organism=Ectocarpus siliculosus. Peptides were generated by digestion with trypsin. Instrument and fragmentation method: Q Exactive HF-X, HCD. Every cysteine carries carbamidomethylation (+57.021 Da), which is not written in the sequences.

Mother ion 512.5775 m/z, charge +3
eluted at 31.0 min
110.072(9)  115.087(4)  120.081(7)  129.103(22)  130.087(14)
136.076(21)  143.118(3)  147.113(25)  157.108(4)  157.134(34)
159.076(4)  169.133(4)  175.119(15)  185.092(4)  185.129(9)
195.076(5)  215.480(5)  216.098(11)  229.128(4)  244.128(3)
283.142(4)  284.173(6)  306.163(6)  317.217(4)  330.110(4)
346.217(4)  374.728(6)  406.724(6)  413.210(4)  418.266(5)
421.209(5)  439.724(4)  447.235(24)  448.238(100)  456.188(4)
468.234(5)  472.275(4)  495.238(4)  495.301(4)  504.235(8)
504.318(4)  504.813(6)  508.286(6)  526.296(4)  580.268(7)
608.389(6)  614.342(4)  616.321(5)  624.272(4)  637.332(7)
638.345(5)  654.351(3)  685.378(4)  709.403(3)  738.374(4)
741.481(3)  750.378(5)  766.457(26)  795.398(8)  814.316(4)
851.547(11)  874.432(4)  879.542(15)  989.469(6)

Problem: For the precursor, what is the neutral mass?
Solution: It comes to 1534.711 Da, via (m/z − 1.00728) × 3.

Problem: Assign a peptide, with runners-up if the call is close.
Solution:
1) AISQM[+15.9949]N[+0.9840]GYQIEHK 0.98

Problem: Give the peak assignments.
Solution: y1 147.113, y2 284.173, y3 413.210, y4 526.296, y5 654.351, y7 874.432, y8 989.469, y8^2+ 495.238, b2 185.129, y1-H2O 129.103, y1-NH3 130.087, y4-H2O 508.286, y5-NH3 637.332, y10-NH3^2+ 624.272, a2 157.134, immonium H 110.072, immonium Y 136.076

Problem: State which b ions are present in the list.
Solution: b2.